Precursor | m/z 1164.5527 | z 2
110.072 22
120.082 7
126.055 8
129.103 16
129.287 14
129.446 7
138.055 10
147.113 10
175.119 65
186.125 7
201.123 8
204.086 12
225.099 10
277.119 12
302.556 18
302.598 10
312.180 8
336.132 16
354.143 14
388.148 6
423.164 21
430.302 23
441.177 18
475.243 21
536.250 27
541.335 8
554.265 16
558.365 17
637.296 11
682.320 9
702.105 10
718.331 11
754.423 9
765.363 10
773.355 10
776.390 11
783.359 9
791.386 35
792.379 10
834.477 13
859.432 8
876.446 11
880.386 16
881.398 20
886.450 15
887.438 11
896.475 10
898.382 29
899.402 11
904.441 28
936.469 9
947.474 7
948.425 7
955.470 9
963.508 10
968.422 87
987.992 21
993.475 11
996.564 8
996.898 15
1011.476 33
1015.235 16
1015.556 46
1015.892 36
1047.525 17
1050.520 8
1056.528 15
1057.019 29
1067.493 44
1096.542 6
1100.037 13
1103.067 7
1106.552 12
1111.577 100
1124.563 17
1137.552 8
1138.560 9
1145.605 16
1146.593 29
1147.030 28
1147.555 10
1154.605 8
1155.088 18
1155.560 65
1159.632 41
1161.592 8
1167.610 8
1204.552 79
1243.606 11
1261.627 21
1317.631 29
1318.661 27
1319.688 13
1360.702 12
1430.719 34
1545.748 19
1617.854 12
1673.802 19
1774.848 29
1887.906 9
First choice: ESHSLTQDLLHVSYNEYHR
Match confidence: very high, 99%
Next best: none
Molecular formula: C101H150N30O34; Calculated mass: 2327.0931 Da; Error: -1.0 ppm; Bonds covered: 17 of 18; Protein: Vitellogenin domain-containing protein (GEV33_012923, A0A8J6H863); Taxon: Tenebrio molitor; Residues the ladder does not order: N15-E16
Peaks accounted for:
m/z 110.072: immonium H
m/z 175.119: y1
m/z 201.123: SL internal
m/z 225.099: SH internal
m/z 312.180: y2
m/z 336.132: b3-H2O
m/z 354.143: b3
m/z 423.164: b4-H2O
m/z 441.177: b4
m/z 475.243: y3
m/z 536.250: b5-H2O
m/z 554.265: b5
m/z 637.296: b6-H2O
m/z 718.331: y5
m/z 765.363: b7-H2O
m/z 783.359: b7
m/z 880.386: b8-H2O
m/z 881.398: y6
m/z 898.382: b8
m/z 968.422: y7
m/z 987.992: y16^2
m/z 993.475: b9-H2O
m/z 1011.476: b9
m/z 1047.525: y17-H2O^2
m/z 1056.528: y17^2
m/z 1067.493: y8
m/z 1100.037: y18^2
m/z 1106.552: b10-H2O
m/z 1124.563: b10
m/z 1155.560: precursor-H2O^2
m/z 1204.552: y9
m/z 1243.606: b11-H2O
m/z 1261.627: b11
m/z 1317.631: y10
m/z 1360.702: b12
m/z 1430.719: y11
m/z 1545.748: y12
m/z 1673.802: y13
m/z 1774.848: y14
m/z 1887.906: y15

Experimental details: The sample under study is from Tenebrio molitor. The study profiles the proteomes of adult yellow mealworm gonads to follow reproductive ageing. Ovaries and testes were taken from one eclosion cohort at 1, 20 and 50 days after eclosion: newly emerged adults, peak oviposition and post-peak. Sample details: material: ovary; time: 1 days post-eclosion. The digesting enzyme was trypsin. MS instrument: Q Exactive HF | fragmentation: HCD.